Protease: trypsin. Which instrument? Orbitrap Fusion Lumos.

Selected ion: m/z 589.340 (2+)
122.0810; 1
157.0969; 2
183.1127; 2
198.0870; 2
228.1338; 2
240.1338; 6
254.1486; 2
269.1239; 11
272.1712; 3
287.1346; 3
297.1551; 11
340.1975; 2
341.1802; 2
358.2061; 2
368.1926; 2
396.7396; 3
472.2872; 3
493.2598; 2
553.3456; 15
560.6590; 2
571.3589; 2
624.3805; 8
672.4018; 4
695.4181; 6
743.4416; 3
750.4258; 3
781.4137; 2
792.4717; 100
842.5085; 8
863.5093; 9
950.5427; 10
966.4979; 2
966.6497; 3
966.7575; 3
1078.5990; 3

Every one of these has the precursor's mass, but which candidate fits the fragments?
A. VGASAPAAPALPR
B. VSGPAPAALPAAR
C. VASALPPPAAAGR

It's A: VGASAPAAPALPR.

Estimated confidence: 99%
Matched peaks:
ion	m/z
y8	792.4717
y5	553.3456
b4-H2O	297.1551
y10	950.5427
y9	863.5093
y6	624.3805
y7	695.4181
internal APA	240.1338
internal GASA	287.1346
y2	272.1712
y12	1078.5990
y8++	396.7396
b2	157.0969
b3	228.1338
b5-H2O	368.1926